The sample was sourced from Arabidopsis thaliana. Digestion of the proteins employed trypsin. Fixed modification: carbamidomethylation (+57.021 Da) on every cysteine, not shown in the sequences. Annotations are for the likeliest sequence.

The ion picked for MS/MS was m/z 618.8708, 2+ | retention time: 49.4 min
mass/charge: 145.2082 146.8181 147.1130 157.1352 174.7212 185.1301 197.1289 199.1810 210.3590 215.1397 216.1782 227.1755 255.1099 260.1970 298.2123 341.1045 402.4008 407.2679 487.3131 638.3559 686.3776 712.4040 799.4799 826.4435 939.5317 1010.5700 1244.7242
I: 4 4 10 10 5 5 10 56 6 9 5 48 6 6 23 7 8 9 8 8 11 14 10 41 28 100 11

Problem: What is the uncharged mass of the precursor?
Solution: The m/z less the proton mass (1.00728), all multiplied by 2, is 1235.727 Da.

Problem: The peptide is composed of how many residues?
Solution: The peptide is 11 residues long.

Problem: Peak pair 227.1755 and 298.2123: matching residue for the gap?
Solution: The observed gap, 71.0368, agrees with the residue mass of alanine (A), 71.0371.

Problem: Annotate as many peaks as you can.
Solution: 147.1130 -> y(1) +K, 260.1970 -> y(2) +L, 407.2679 -> y(3) +F, 712.4040 -> y(6) +ASF, 826.4435 -> y(7) +N, 939.5317 -> y(8) +L, 1010.5700 -> y(9) +A, 227.1755 -> b(2) +IL, 298.2123 -> b(3) +A, 199.1810 -> a(2), 157.1352 -> internal LA-CO, 185.1301 -> internal LA

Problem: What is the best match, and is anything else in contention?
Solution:
* ILALNASFFLK (almost certain, 99%)

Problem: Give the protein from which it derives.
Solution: rRNA 2'-O-methyltransferase fibrillarin 1 (FIB1, Q9FEF8), residues 229 to 239 (not unique: other genes encoding it, 2).